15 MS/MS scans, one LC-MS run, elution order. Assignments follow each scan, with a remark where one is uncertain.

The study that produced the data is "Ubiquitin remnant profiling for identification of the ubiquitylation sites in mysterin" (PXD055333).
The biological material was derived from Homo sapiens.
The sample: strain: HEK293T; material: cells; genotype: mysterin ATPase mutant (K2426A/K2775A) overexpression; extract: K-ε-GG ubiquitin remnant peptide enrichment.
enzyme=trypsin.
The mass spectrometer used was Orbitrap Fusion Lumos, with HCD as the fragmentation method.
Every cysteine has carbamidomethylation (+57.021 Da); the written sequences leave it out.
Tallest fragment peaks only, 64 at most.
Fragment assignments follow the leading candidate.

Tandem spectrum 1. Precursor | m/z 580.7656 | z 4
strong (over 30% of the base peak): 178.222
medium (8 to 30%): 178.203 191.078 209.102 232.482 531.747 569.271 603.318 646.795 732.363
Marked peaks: y5 = 603.318, y6 +E = 732.363, y9(2+) +SNE = 531.747, y11(2+) +TE = 646.795
Peptide call: GVSGQK(gg)DGGQTESNEEGKENR [0.60]
Precursor neutral mass: 2319.033 Da

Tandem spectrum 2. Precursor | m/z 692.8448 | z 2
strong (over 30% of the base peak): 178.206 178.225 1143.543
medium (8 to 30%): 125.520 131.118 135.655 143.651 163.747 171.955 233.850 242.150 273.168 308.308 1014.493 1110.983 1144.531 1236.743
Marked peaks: y7 = 1014.493, y8 +E = 1143.543, b2 +LQ = 242.150
Peptide call: LQEEEQK(gg)NPR [0.60]
Precursor neutral mass: 1383.675 Da

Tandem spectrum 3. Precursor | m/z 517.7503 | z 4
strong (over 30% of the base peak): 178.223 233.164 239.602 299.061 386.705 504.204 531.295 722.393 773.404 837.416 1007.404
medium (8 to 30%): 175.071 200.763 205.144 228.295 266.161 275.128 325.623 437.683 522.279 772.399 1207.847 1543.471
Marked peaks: y4 = 522.279, y6 +SI = 722.393, y8(2+) +PK(gg) = 531.295, b6(2+) = 325.623, b9 +LED = 1007.404, b9(2+) = 504.204, y2-H2O = 266.161, b8-H2O(2+) = 437.683
Peptide call: HCAHGSLEDPK(gg)SITHHK [0.90]
Chemical formula: C86H134N30O28S; Theoretical neutral mass: 2066.9705 Da; Precursor error: +0.8 ppm; Precursor neutral mass: 2066.972 Da

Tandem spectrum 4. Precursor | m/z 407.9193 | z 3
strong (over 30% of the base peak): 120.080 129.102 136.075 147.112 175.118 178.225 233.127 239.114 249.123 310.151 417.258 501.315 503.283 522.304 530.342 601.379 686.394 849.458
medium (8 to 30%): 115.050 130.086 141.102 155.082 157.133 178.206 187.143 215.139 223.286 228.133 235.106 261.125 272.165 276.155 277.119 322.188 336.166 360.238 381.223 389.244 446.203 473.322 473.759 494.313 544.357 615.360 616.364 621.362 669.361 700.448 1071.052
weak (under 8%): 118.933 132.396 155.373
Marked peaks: y1 +R = 175.118, y2 +K(gg) = 417.258, y3 +L = 530.342, y4 +A = 601.379, y5 +V = 700.448, b2 +TH = 239.114, b3 +A = 310.151, b5 +VL = 522.304
Peptide call: THAVLVALK(gg)R [0.99]
Chemical formula: C54H96N18O14; Theoretical neutral mass: 1220.7353 Da; Precursor error: +0.6 ppm; Precursor neutral mass: 1220.736 Da
Probably co-isolated: FEPYANPTKR (3+), giving b2 = 277.119, y4 = 501.315, y5 = 615.360, y6 = 686.394, y7 = 849.458

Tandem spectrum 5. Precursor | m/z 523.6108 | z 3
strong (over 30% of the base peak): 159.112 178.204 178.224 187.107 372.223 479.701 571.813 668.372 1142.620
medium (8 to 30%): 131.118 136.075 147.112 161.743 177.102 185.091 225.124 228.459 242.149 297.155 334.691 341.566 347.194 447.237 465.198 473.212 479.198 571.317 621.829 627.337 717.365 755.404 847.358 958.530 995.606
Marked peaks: y1 +K = 147.112, y4 +PAG = 372.223, y6 +AQ = 571.317, y7 +P = 668.372, y7(2+) = 334.691, y8 +S = 755.404, b3 +GFK(gg) = 447.237, b7 = 717.365, y2-NH3 = 187.107, a2 = 177.102, int PAQ = 297.155
Peptide call: GFK(gg)VGGGPSPAQPAGK [0.90]
Chemical formula: C69H109N21O21; Theoretical neutral mass: 1567.8107 Da; Precursor error: -0.1 ppm; Precursor neutral mass: 1567.811 Da

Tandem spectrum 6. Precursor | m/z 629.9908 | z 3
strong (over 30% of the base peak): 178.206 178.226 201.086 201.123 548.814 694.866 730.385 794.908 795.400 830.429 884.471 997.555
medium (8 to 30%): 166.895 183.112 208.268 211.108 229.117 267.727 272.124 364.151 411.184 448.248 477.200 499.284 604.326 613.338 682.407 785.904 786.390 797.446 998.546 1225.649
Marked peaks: y4 = 682.407, y5 +D = 797.446, y6 +S = 884.471, y7 +L = 997.555, y7(2+) = 499.284, y8(2+) +V = 548.814, y9 +E = 1225.649, y9(2+) = 613.338, y10(2+) +Y = 694.866, y11(2+) +A = 730.385, y12(2+) +E = 794.908, y13(2+) +A = 830.429, b2 +EV = 229.117, y9-H2O(2+) = 604.326, y12-H2O(2+) = 785.904, y12-NH3(2+) = 786.390, b2-H2O = 211.108, b4-H2O = 411.184, a2 = 201.123, int AE = 201.086, int AEA = 272.124, int EAY = 364.151
Peptide call: EVAEAYEVLSDKHK(gg)R [0.50]; else EVAEAYEVLSDK(gg)HKR [0.45]
Localization is not certain.
Precursor neutral mass: 1886.951 Da

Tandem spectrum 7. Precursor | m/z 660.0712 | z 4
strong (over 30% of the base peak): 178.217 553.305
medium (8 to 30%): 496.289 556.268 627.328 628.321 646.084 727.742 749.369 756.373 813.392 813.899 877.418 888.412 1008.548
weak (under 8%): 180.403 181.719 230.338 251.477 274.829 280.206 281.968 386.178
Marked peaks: y11(2+) = 749.369, y12(2+) +Q = 813.392, y13(2+) +Q = 877.418, b4 = 496.289, b5 +M = 627.328, b6 +E = 756.373, y12(2+) 13C = 813.899
Peptide call: RPLEMEQQQAYRPEMK(gg)TEMK [0.65]; else RPLEMEQQQAYRPEMKTEMK(gg) [0.25]
Localization is not certain.
Precursor neutral mass: 2636.256 Da

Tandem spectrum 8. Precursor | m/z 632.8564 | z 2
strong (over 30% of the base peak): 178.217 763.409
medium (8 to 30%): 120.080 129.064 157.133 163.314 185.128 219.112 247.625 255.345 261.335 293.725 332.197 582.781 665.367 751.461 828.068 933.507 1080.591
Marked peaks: y5 = 763.409, y7 +AV = 933.507, y8 +F = 1080.591, b2 +AL = 185.128, b3 +F = 332.197, a2 = 157.133, int FA = 219.112, imm F = 120.080
Peptide call: ALFAVPK(gg)NYK [0.75]; else ALFAVPKNYK(gg) [0.15]
Localization is not certain.
Precursor neutral mass: 1263.698 Da

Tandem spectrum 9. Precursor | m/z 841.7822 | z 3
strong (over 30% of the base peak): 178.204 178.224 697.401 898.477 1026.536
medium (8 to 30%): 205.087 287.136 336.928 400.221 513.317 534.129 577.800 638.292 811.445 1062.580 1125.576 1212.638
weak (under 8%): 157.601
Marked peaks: y4 = 513.317, y6 +PS = 697.401, y7 +N = 811.445, y8 +S = 898.477, y9 +Q = 1026.536, y11 +SV = 1212.638, b3 +ASQ = 287.136, b4 +L = 400.221
Peptide call: ASQLSVQQNK(gg)LSVQSNPSPQLR [0.90]
Chemical formula: C105H179N35O37; Theoretical neutral mass: 2522.3201 Da; Precursor error: +1.8 ppm; Precursor neutral mass: 2522.325 Da

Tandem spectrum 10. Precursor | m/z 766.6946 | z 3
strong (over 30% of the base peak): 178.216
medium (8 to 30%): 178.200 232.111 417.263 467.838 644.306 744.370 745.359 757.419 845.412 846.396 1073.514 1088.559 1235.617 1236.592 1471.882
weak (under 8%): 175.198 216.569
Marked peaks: y2 +K(gg)R = 417.263, y5 +PDD = 744.370, y6 +T = 845.412, y8 +EV = 1073.514, y9 +Y = 1236.592, a2 = 232.111
Peptide call: CVAFLDGVAEYEVTPDDK(gg)R [0.90]
Chemical formula: C99H152N26O35S; Theoretical neutral mass: 2297.0634 Da; Precursor error: -0.6 ppm; Precursor neutral mass: 2297.062 Da

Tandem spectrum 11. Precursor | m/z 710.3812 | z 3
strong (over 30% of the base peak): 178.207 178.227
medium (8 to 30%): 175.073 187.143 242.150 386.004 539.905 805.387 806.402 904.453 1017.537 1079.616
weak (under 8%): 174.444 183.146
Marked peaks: y7 = 805.387, y8 +V = 904.453, y9 +I = 1017.537, b2 +LQ = 242.150
Peptide call: LQSEVAELK(gg)IVADQLCAK [0.60]
Precursor neutral mass: 2128.122 Da

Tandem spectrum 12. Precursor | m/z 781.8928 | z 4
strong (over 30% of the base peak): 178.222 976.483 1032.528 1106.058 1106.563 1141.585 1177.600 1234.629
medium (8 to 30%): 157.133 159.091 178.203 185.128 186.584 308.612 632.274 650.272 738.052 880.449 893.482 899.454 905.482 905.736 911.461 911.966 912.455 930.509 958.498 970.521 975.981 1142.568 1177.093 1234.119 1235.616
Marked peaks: y15(2+) = 911.461, y16(2+) +E = 975.981, y17(2+) +L = 1032.528, y18(2+) +F = 1106.058, y19(2+) +A = 1141.585, y20(2+) +A = 1177.093, y21(2+) +N = 1234.119, b2 +AL = 185.128, a2 = 157.133, imm W = 159.091, y15(2+) 13C = 911.966, y16(2+) 13C = 976.483, y18(2+) 13C = 1106.563, y20(2+) 13C = 1177.600, y21(2+) 13C = 1234.629
Peptide call: ALAESWNAAFLESSAK(gg)ENQTAVDVFRR [0.90]
Chemical formula: C136H210N40O45; Theoretical neutral mass: 3123.5374 Da; Precursor error: +1.5 ppm; Precursor neutral mass: 3123.542 Da

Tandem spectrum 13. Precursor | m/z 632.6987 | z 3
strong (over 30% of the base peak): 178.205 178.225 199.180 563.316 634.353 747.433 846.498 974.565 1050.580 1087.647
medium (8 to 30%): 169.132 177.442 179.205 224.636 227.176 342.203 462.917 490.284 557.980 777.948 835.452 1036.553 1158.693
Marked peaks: y4 = 563.316, y5 +A = 634.353, y6 +I = 747.433, y7 +V = 846.498, y9 +GA = 974.565, y10 +L = 1087.647, y11 +A = 1158.693, y15(2+) = 777.948, b2 +IL = 227.176, b3 +D = 342.203, b11 = 1050.580, a2 = 199.180
Peptide call: ILDPEGLALGAVIASSK(gg)K [0.98]
Chemical formula: C84H146N22O27; Theoretical neutral mass: 1895.0728 Da; Precursor error: +0.8 ppm; Precursor neutral mass: 1895.074 Da

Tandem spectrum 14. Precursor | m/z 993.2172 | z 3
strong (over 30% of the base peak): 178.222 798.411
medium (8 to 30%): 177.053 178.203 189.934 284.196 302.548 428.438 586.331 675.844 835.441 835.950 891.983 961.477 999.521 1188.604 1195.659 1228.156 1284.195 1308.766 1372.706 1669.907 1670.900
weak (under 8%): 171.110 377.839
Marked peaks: y5 = 586.331, y7 +PD = 798.411, y8 +Y = 961.477, y10 +NL = 1188.604, y12 +AI = 1372.706, y15 +PVT = 1669.907, y15(2+) = 835.441, y16(2+) +I = 891.983, b2 +GI = 171.110, b3 +L = 284.196, b10 = 1195.659, b11 +I = 1308.766, y15(2+) 13C = 835.950, y15 13C = 1670.900
Peptide call: GILQLDK(gg)VDVIPVTAINLYPDGPEKR [0.90]
Chemical formula: C134H221N35O41; Theoretical neutral mass: 2976.6284 Da; Precursor error: +0.5 ppm; Precursor neutral mass: 2976.630 Da

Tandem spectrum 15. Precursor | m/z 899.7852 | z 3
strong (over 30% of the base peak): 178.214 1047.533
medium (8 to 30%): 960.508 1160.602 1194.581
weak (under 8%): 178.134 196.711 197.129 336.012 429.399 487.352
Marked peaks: y8 = 960.508, y9 +S = 1047.533, y10 +I = 1160.602, y19(2+) = 1194.581, b2 +VP = 197.129
Peptide call: VPLSEFDFSWSK(gg)ISDIQSQLEK [0.60]
Precursor neutral mass: 2696.334 Da